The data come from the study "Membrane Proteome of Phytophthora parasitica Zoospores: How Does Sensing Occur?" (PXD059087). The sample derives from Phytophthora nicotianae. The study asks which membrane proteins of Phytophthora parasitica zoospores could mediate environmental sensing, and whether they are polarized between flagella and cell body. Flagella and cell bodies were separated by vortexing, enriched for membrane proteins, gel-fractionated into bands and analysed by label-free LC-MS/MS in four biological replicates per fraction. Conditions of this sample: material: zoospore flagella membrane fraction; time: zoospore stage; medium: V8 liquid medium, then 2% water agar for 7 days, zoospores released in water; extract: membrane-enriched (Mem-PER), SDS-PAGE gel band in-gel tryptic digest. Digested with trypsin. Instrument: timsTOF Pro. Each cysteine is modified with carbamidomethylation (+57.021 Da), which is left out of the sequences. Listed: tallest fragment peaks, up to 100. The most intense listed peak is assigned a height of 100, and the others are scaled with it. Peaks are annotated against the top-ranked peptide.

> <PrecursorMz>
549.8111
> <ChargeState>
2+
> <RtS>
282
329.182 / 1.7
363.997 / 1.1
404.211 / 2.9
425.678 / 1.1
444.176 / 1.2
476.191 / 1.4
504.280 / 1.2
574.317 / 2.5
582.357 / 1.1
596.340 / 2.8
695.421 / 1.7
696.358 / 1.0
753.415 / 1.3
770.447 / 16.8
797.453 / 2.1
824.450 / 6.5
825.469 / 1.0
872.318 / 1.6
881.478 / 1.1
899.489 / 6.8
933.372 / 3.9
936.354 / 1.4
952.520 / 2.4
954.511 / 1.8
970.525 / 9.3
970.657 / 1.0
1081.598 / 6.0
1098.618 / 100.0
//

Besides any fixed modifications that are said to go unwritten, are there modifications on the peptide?
No, nothing to report.

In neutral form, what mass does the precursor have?
It is 1097.608 Da, since (m/z − 1.00728) × 2 gives that value.

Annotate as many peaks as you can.
404.211: y3
574.317: y5
770.447: y7
899.489: y8
970.525: y9
329.182: b3
596.340: b6
695.421: b7
824.450: b8
952.520: b9
753.415: y7-NH3
881.478: y8-H2O
1098.618: parent

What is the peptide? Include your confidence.
KAEPVAVEQK 0.99

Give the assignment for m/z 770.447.
m/z 770.447 is y7: the last 7 residues (PVAVEQK), charge 1+.